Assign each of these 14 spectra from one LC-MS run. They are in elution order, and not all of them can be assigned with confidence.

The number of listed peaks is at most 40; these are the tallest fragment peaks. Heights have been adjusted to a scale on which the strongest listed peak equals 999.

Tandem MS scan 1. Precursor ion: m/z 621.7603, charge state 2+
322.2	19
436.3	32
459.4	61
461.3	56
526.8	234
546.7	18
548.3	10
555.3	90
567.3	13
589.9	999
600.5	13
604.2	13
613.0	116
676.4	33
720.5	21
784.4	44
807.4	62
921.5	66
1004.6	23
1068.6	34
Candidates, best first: {"[+229.1629]-M[+15.9949]GGGGAMNMGD": "90%"}
Chemical formula: C44[13C]4H80N13[15N]O18S3 | Theoretical neutral mass: 1241.5042 Da | Backbone bonds with an ion: 4 of 10 | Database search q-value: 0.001 | From protein: Splicing factor, proline- and glutamine-rich (SFPQ, P23246)
Marked peaks: precursor-H2O++ at 613.0 | b8 at 921.5 | b7 at 807.4 | b6 at 676.4 | y4 at 436.3 | y3 at 322.2 | y5 at 567.3 | b4 at 548.3

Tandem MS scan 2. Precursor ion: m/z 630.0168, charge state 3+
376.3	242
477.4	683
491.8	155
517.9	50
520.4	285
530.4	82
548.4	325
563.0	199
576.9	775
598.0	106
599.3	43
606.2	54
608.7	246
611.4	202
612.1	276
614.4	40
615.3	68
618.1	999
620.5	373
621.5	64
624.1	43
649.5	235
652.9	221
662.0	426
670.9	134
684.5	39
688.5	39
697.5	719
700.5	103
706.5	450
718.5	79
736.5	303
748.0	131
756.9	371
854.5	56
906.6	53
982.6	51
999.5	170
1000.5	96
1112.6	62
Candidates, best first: {"[+229.1629]-GHD[-18.0106]GLYQGLSTATK[+229.1629]": "80%"}
Marked peaks: b9++ at 576.9 | b12-H2O++ at 697.5 | y2 at 477.4 | b12++ at 706.5 | b11-H2O++ at 662.0 | b10++ at 620.5 | b13++ at 756.9 | y3 at 548.4 | y5 at 736.5 | b8++ at 520.4 | y1 at 376.3 | y4 at 649.5 | b10-H2O++ at 611.4 | b7++ at 491.8 | b11++ at 670.9 | b13-H2O++ at 748.0 | y3-H2O at 530.4 | y5-H2O at 718.5 | b6 at 854.5 | y7 at 906.6 | b7 at 982.6 | y8++ at 517.9 | precursor-H2O+++ at 624.1 | y9++ at 599.3 | y11++ at 684.5

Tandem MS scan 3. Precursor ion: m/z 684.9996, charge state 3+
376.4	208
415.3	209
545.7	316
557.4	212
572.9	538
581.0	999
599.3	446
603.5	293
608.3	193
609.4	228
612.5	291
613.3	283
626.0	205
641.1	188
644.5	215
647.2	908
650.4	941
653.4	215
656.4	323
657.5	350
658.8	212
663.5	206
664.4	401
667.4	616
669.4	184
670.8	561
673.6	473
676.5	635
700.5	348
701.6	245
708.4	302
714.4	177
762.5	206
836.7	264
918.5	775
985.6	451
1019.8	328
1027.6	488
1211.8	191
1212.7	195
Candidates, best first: {"[+229.1629]-GQPGNAYDGAGQPSAAYLS": "60%"}
Marked peaks: b10++ at 581.0 | b12++ at 673.6 | b12-H2O++ at 664.4 | b9++ at 545.7 | y7 at 708.4 | b16++ at 836.7 | b11++ at 609.4 | b2 at 415.3

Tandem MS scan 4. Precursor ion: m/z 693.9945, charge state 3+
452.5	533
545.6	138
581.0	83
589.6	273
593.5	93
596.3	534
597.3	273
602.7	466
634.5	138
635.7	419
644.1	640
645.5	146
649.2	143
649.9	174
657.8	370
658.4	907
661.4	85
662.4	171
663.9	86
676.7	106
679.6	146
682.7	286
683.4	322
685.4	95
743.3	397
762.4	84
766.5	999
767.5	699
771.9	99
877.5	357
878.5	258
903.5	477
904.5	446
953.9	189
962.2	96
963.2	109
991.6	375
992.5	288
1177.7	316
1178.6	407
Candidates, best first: {"[+229.1629]-EFQQN[+0.9840]NWHAVGC[+57.0215]GFR": "55%", "[+229.1629]-EFQQNN[+0.9840]WHAVGC[+57.0215]GFR": "20%"}
Positional isomers that this scan does not fully resolve.
Marked peaks (top candidate): y7 at 766.5 | y5 at 596.3 | y8++ at 452.5 | y8 at 903.5 | y10++ at 602.7 | b10++ at 743.3 | b6 at 991.6 | b8++ at 657.8 | b5 at 877.5 | b7 at 1177.7 | b6 isotope at 992.5 | b7++ at 589.6 | y5 isotope at 597.3 | b5 isotope at 878.5 | b3 at 634.5 | y9++ at 545.6 | b4 or b11-H2O++ at 762.4

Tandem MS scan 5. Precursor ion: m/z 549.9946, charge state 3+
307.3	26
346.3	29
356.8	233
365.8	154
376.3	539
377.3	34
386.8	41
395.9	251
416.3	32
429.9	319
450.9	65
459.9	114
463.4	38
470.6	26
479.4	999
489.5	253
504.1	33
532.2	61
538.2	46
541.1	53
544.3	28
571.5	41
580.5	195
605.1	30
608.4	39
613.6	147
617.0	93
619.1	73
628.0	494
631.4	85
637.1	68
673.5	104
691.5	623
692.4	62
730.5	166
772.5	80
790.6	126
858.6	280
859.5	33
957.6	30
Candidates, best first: {"[+229.1629]-GGSISVQVN[+0.9840]SIK[+229.1629]": "95%"}
Chemical formula: C66[13C]8H128N16[15N]2O23 | Theoretical neutral mass: 1646.9609 Da | Backbone bonds with an ion: 6 of 11 | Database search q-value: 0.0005 | From protein: Nucleolar and coiled-body phosphoprotein 1 (NOLC1, Q14978)
Marked peaks: b8++ at 479.4 | y4 at 691.5 | y1 at 376.3 | b11-H2O++ at 628.0 | b7++ at 429.9 | b7 at 858.6 | y2 at 489.5 | y5++ at 395.9 | b6-H2O++ at 356.8 | b10++ at 580.5 | b6 at 730.5 | b6++ at 365.8 | y5 at 790.6 | y6++ at 459.9 | y4-H2O at 673.5 | b5 at 631.4 | y5-H2O at 772.5 | b11++ at 637.1 | y6-H2O++ at 450.9 | y4 isotope at 692.4 | b10-H2O++ at 571.5 | y1 isotope at 377.3 | b7 isotope at 859.5 | b8 at 957.6 | y4++ at 346.3

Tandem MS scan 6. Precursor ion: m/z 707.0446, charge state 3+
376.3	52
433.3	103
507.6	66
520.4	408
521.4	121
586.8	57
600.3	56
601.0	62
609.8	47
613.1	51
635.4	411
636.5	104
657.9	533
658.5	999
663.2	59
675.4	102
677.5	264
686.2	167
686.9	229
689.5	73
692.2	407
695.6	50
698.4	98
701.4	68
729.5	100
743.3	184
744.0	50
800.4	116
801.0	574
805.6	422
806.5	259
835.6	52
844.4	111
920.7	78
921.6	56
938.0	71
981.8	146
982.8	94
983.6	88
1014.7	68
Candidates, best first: {"[+229.1629]-NRPTSIS[+27.9949]WDGLDSGK[+229.1629]": "40%", "[+229.1629]-NRPTS[+27.9949]ISWDGLDSGK[+229.1629]": "35%", "[+229.1629]-NRPT[+27.9949]SISWDGLDSGK[+229.1629]": "10%"}
Positional isomers that this scan does not fully resolve.
From protein: Phosphatidylethanolamine-binding protein 1 (PEBP1, P30086)
Marked peaks (top candidate): b9++ at 657.9 | y6 at 805.6 | y4 at 635.4 | y3 at 520.4 | b10-H2O++ at 677.5 | y6 isotope at 806.5 | b11++ at 743.3 | b10++ at 686.2 | y3 isotope at 521.4 | b12++ at 800.4 | y4 isotope at 636.5 | y2 at 433.3 | b4 at 698.4 | y7 at 920.7 | b7++ at 507.6 | y7 isotope at 921.6 | b8++ at 600.3 | y1 at 376.3

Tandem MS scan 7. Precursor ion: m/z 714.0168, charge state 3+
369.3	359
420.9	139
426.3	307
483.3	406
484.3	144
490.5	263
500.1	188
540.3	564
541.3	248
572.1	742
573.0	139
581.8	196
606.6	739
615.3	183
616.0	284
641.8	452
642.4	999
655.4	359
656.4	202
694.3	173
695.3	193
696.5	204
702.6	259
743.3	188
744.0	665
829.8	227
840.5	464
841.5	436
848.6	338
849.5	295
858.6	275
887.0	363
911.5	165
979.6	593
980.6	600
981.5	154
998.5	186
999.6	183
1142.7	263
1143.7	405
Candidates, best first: {"[+229.1629]-LGGLDYMYSAQGN[+0.9840]GGGPPR": "95%"}
Chemical formula: C90[13C]4H143N24[15N]O30S | Theoretical neutral mass: 2139.0258 Da | Backbone bonds with an ion: 10 of 18 | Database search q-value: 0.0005 | From protein: N-terminal kinase-like protein (SCYL1, Q96KG9)
Marked peaks: b9-H2O++ at 606.6 | b7 at 979.6 | y6 at 540.3 | y9 at 840.5 | y5 at 483.3 | y3 at 369.3 | y7 at 655.4 | b6 at 848.6 | y4 at 426.3 | b8 at 1142.7 | y6 isotope at 541.3 | b14++ at 829.8 | y7 isotope at 656.4 | y8-NH3 at 695.3 | y11++ at 500.1 | b12++ at 743.3 | y11 at 998.5 | b9++ at 615.3 | y8-H2O at 694.3 | y10 at 911.5 | y5 isotope at 484.3 | y9++ at 420.9

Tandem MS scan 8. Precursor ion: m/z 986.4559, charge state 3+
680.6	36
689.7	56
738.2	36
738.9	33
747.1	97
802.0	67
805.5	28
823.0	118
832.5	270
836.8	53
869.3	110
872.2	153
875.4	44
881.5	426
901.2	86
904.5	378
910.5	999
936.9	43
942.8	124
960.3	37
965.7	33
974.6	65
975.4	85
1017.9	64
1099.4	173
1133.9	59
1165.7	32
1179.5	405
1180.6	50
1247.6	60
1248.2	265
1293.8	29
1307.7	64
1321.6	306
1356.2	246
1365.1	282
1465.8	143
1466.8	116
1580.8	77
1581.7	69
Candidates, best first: {"[+229.1629]-SLNNFC[+57.0215]SQIGDDRPISYC[+57.0215]HFSPN": "99%"}
Chemical formula: C124[13C]4H190N35[15N]O41S2 | Theoretical neutral mass: 2956.3435 Da | Backbone bonds with an ion: 10 of 22 | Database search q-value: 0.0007 | From protein: U4/U6 small nuclear ribonucleoprotein Prp4 (PRPF4, O43172)
Marked peaks: b21+++ at 910.5 | y22+++ or b20+++ at 881.5 | b18++ at 1179.5 | b19+++ or y14++ at 832.5 | b17++ at 1099.4 | b11 at 1465.8 | b22+++ at 942.8 | b11 isotope at 1466.8 | b13++ at 869.3 | y12++ at 747.1 | b12 at 1580.8 | b12 isotope at 1581.7 | b19++ at 1247.6 | y11++ at 689.7 | b9 at 1293.8 | b5 at 805.5

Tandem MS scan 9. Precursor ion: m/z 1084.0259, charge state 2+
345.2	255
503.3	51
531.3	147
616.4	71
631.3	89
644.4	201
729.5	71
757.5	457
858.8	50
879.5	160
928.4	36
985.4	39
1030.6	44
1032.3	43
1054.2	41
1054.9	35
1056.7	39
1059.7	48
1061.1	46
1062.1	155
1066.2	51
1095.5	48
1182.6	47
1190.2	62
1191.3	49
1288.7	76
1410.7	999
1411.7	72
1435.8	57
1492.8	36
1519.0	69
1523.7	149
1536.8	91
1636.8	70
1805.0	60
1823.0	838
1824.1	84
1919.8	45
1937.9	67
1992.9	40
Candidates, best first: {"[+229.1629]-N[+0.9840]GEIIPMSSEFTPETER": "99%"}
Chemical formula: C90[13C]4H148N21[15N]O34S | Theoretical neutral mass: 2166.0354 Da | Backbone bonds with an ion: 10 of 16 | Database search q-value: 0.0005 | From protein: Protein phosphatase 1H (PPM1H, Q9ULR3)
Marked peaks: y12 at 1410.7 | y16 at 1823.0 | b5 at 757.5 | b1 at 345.2 | b4 at 644.4 | y7 at 879.5 | y13 at 1523.7 | b3 at 531.3 | b12 at 1536.8 | y5 at 631.3 | y16 isotope at 1824.1 | b10 at 1288.7 | y12 isotope at 1411.7 | a4 at 616.4 | a5 at 729.5 | y14 at 1636.8 | y16-H2O at 1805.0 | b11 at 1435.8 | a3 at 503.3 | y9 at 1095.5 | y10 at 1182.6 | b16 at 1992.9 | b7 at 985.4

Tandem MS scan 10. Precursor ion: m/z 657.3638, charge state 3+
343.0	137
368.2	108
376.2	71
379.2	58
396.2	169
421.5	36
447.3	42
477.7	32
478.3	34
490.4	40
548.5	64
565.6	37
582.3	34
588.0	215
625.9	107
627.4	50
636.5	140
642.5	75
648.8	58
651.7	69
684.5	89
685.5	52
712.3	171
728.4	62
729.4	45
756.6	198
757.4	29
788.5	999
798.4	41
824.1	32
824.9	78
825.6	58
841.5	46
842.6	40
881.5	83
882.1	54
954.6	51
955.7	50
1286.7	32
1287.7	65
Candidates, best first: {"[+229.1629]-GDINVLLC[+57.0215]GDPGT[-18.0106]AK[+229.1629]": "25%"}
Marked peaks: b14-H2O++ at 788.5 | b12-H2O++ or b12-NH3++ at 712.3 | y5++ at 343.0 | y5 at 684.5 | y1 at 376.2 | y5 isotope at 685.5 | b7 at 954.6 | b6 at 841.5 | y2 at 447.3 | y9++ at 565.6 | b7++ at 477.7 | b10 at 1286.7

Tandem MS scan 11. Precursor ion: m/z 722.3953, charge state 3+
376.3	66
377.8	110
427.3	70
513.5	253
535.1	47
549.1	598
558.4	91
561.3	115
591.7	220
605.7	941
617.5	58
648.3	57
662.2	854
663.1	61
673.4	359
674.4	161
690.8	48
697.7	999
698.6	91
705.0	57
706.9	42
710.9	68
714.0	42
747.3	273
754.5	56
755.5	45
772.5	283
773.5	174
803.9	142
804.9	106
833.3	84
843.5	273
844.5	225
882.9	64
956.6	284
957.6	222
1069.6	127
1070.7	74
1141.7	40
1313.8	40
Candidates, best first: {"[+229.1629]-C[+57.0215]GGLHVGDAILAVN[+0.9840]GVNLR": "80%", "[+229.1629]-C[+57.0215]GGLHVGDAILAVNGVN[+0.9840]LR": "5%"}
Positional isomers that this scan does not fully resolve.
From protein: Golgi-associated PDZ and coiled-coil motif-containing protein (GOPC, Q9HD26)
Marked peaks (top candidate): b12++ at 697.7 | b10++ at 605.7 | b11++ at 662.2 | b9++ at 549.1 | y6 at 673.4 | y9 at 956.6 | y7 at 772.5 | b13++ at 747.3 | y8 at 843.5 | b8++ at 513.5 | y9 isotope at 957.6 | y7 isotope at 773.5 | y6 isotope at 674.4 | y10 at 1069.6 | b5++ at 377.8 | y5 at 558.4 | b15++ at 833.3 | y10 isotope at 1070.7 | b6++ at 427.3 | b4 at 617.5

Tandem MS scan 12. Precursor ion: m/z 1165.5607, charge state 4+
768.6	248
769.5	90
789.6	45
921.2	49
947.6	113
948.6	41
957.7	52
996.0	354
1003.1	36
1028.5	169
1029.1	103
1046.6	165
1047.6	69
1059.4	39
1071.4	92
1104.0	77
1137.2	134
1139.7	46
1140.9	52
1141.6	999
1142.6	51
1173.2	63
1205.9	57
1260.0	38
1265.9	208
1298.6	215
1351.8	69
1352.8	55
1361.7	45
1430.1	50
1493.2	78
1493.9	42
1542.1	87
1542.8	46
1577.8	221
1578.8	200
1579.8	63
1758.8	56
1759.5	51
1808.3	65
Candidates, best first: {"[+229.1629]-SGESVEEVPLYGNLHYLQTGRLS[+79.9663]QDPEPDQQDPTLGGPAR": "50%", "[+229.1629]-SGESVEEVPLYGNLHYLQT[+79.9663]GRLSQDPEPDQQDPTLGGPAR": "10%", "[+229.1629]-SGESVEEVPLYGNLHY[+79.9663]LQTGRLSQDPEPDQQDPTLGGPAR": "10%", "[+229.1629]-SGESVEEVPLY[+79.9663]GNLHYLQTGRLSQDPEPDQQDPTLGGPAR": "5%"}
Positional isomers that this scan does not fully resolve.
Marked peaks (top candidate): y8 at 768.6 | y15 at 1577.8 | y15 isotope at 1578.8 | b25+++ or b8-H2O at 1028.5 | b8 at 1046.6 | b7 at 947.6 | b27-H3PO4+++ at 1071.4 | y8 isotope at 769.5 | b25++ at 1542.1 | b25-H3PO4++ at 1493.2 | b8 isotope at 1047.6 | y13 at 1351.8 | y33-H3PO4++ at 1808.3 | y13 isotope at 1352.8 | b15++ at 921.2 | y11 at 1139.7 | y15++ at 789.6 | b7 isotope at 948.6

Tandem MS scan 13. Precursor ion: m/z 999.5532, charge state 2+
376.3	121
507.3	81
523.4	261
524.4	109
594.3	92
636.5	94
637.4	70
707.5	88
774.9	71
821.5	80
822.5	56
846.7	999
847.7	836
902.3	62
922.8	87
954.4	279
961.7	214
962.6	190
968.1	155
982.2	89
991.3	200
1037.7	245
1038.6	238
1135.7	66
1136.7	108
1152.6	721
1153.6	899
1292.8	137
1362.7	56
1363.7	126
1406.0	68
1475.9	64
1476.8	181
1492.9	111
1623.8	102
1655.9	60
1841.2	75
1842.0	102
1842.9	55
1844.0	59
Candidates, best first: {"[+229.1629]-NYSLNTDDPLIFK[+229.1629]": "99%"}
Chemical formula: C86[13C]8H146N18[15N]2O27 | Theoretical neutral mass: 1997.0875 Da | Backbone bonds with an ion: 9 of 12 | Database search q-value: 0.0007 | From protein: Adenosine deaminase (ADA, P00813)
Marked peaks: y5 at 846.7 | b8 at 1152.6 | y2 at 523.4 | b7 at 1037.7 | y6 at 961.7 | y1 at 376.3 | y2 isotope at 524.4 | y3 at 636.5 | b3 at 594.3 | b4 at 707.5 | b2 at 507.3 | b5 at 821.5 | b8-NH3 at 1135.7 | b11 at 1475.9 | b10 at 1362.7

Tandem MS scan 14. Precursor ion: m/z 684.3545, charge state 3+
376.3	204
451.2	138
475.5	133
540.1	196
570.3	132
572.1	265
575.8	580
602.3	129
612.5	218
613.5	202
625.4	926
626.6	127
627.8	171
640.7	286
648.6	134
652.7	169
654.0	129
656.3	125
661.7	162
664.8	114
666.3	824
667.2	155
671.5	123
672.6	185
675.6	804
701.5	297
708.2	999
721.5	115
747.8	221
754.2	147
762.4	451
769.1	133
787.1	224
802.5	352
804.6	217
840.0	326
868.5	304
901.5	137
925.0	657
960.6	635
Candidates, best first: {"[+229.1629]-TNLYQDDAVTGEAAGLAL": "60%"}
Marked peaks: b9++ at 625.4 | b10++ at 675.6 | b16++ at 925.0 | b17++ at 960.6 | y9 at 802.5 | b14++ at 840.0 | b15++ at 868.5 | y8 at 701.5 | b13++ at 804.6 | y10 at 901.5 | b12++ at 769.1 | b4 at 721.5

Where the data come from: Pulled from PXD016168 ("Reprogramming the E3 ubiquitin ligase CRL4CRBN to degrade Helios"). The biological source of the sample is Homo sapiens. Recorded for this sample: run type: fraction series; strain: Jurkat; material: cells; health: T-cell acute lymphoblastic leukemia cell line; time: 4 hours; tmt channels: vehicle (DMSO) x3, ALV1 1 µM, ALV2 1 µM; fraction: 13. Proteolysis: trypsin. MS/MS on Orbitrap Fusion Lumos, fragmentation by CID. Low-resolution MS/MS; allow 0.5 m/z on fragment masses.